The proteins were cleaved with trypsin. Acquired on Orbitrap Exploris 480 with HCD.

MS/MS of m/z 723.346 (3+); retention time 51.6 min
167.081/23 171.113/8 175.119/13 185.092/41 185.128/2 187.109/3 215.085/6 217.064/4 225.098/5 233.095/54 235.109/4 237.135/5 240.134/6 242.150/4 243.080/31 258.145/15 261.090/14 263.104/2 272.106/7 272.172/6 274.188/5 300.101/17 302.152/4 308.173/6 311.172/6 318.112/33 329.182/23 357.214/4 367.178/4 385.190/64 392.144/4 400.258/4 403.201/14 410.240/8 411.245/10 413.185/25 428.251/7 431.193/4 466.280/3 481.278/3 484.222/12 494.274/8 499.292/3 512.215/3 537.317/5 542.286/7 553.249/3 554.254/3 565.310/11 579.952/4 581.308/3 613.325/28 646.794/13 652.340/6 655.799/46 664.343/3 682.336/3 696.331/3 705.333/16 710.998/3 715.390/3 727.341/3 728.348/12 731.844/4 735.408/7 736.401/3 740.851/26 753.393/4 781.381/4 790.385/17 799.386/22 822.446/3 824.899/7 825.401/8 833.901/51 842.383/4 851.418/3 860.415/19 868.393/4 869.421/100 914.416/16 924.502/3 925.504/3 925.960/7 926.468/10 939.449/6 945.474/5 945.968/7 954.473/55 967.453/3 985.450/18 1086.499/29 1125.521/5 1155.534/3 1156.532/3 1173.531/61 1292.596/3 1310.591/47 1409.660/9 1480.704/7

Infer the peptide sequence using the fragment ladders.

Precursor neutral mass is 2167.016 Da (m/z 723.346, charge state 3+).

y series | from C-terminus | start H2O + H+ (19.018):
y1 175.119: +156.101 = R
y2 274.188: +99.069 = V
y3 411.245: +137.057 = H
y4 542.286: +131.041 = M
y5 613.325: +71.039 = A
y6 728.348: +115.023 = D
y7 799.386: +71.038 = A
y8 914.416: +115.030 = D
y9 985.450: +71.034 = A
y10 1086.499: +101.049 = T
y11 1173.531: +87.032 = S
y12 1310.591: +137.060 = H
y13 1409.660: +99.069 = V
y14 1480.704: +71.044 = A
Interval from the last y ion to the full peptide (MH+): 687.32 = a stretch that the mass alone does not identify

Reading the b ions from the N-terminus, with a proton (1.007) as the start:
b2 261.090: +260.083 = a gap that may be E + M (this step gives no order)
b3 318.112: +57.022 = G
b4 431.193: +113.081 = L/I

From b 431.193, y 1480.704 and the neutral mass: 257.13 = a gap that may be A + W, or E + K, or R + T (this step gives no order)

Result: [gap 260.083]GL[gap 257.13]AVHSTADADAMHVR, incomplete where a mass is shown. Mass does not tell L from I, so L stands for either.

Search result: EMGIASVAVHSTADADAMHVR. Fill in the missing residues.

EM accounts for the 260.083 gap (calc. 260.083).
ASV accounts for the 257.13 gap (calc. 257.138).
The peptide's calculated mass is 2167.015 Da.

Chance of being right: 99%
What each peak is: 171.113 -> GI internal | 175.119 -> y1 | 185.128 -> IA internal | 187.109 -> SV internal | 225.098 -> HS internal | 233.095 -> a2 | 237.135 -> VH internal | 240.134 -> ASV-18 internal | 242.150 -> GIA internal | 243.080 -> b2-18 | 258.145 -> ASV internal | 261.090 -> b2 | 274.188 -> y2 | 300.101 -> b3-18 | 302.152 -> MGI internal | 308.173 -> AVH internal | 318.112 -> b3 | 329.182 -> GIAS internal | 357.214 -> SVAV internal | 403.201 -> a4 | 411.245 -> y3 | 413.185 -> b4-18 | 431.193 -> b4 | 484.222 -> b5-18 | 542.286 -> y4 | 613.325 -> y5 | 646.794 -> y12-18(2+) | 655.799 -> y12(2+) | 696.331 -> y13-18(2+) | 705.333 -> y13(2+) | 728.348 -> y6 | 731.844 -> y14-18(2+) | 740.851 -> y14(2+) | 781.381 -> y7-18 | 790.385 -> y15(2+) | 799.386 -> y7 | 824.899 -> y16-18(2+) | 825.401 -> y16-18(2+) isotope | 833.901 -> y16(2+) | 860.415 -> y17-18(2+) | 869.421 -> y17(2+) | 914.416 -> y8 | 925.960 -> y18(2+) | 926.468 -> y18(2+) isotope | 945.474 -> y19-18(2+) | 945.968 -> y19-17(2+) | 954.473 -> y19(2+) | 985.450 -> y9 | 1086.499 -> y10 | 1173.531 -> y11 | 1310.591 -> y12 | 1409.660 -> y13 | 1480.704 -> y14